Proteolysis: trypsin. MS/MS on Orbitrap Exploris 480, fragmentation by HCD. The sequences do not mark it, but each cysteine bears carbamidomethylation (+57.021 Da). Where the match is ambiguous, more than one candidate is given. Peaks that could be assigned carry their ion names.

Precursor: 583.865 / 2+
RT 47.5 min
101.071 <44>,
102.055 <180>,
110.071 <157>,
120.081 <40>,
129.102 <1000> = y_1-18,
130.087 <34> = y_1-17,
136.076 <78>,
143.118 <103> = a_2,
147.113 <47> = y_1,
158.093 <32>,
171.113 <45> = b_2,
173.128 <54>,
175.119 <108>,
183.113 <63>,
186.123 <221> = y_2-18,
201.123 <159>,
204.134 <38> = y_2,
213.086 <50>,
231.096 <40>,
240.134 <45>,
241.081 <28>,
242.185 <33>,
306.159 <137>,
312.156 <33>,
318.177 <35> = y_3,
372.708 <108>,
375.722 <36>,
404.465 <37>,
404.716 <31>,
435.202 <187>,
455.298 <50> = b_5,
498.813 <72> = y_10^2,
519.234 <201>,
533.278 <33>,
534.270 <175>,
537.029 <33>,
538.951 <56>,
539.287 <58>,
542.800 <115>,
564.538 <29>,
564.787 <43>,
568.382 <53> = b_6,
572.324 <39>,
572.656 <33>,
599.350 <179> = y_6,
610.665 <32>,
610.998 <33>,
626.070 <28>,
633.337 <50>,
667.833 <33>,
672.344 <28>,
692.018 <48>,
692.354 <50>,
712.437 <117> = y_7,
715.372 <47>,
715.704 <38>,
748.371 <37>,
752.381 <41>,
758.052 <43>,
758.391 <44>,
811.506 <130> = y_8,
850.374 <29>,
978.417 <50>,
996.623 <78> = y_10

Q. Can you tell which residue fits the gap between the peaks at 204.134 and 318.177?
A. That is a gap of 114.043, so it matches asparagine (N) (residue mass 114.043).

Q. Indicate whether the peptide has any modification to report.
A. No modifications to list.

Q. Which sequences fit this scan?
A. AVGKVLPALNGK
Estimated probability: 99%
Likely also present: IKETVVGKDDDDDDDHGDGHGGLKDDDVVEMR (6+, m/z 583.59): y_1 = 175.119, b_2 = 242.185, y_2 = 306.159, y_3 = 435.202, y_4 = 534.270, y_5 = 633.337, y_8 = 978.417